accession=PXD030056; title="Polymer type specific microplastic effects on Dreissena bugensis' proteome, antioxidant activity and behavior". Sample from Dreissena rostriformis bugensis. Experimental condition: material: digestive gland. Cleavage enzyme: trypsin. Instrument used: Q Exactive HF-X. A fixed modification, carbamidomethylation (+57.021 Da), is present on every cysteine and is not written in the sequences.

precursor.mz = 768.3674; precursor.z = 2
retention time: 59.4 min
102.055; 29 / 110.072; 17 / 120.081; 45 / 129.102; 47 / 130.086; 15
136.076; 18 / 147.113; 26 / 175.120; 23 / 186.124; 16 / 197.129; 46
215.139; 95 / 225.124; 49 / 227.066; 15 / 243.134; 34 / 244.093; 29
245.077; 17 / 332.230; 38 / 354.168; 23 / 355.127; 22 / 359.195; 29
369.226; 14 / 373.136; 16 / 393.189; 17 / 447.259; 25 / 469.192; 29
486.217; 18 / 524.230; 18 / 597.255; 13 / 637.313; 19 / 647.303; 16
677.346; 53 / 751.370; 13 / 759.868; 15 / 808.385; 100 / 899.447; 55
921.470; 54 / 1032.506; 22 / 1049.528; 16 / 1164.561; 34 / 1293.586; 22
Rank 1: ELEDQIMTEDGKK
ID confidence: very strong
Mods: none
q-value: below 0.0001
Order not fixed by the main ion series: E1-L2, T8-E9, G11-K12
What each peak is: 808.385 = y7, 215.139 = a2, 921.470 = y8, 677.346 = y6, 225.124 = b2-H2O, 129.102 = y1-H2O, 332.230 = y3, 243.134 = b2, 1164.561 = y10, 244.093 = internal DQ, 102.055 = a1, 469.192 = b4-H2O, 147.113 = y1, 447.259 = y4, 354.168 = b3-H2O, 1293.586 = y11, 355.127 = internal EDQ-H2O, 1032.506 = y9-NH3, 486.217 = internal LEDQ, 245.077 = internal ED, 1049.528 = y9, 186.124 = internal GK, 647.303 = y11^2, 373.136 = internal EDQ, 130.086 = y1-NH3, 227.066 = internal ED-H2O, 597.255 = b5-H2O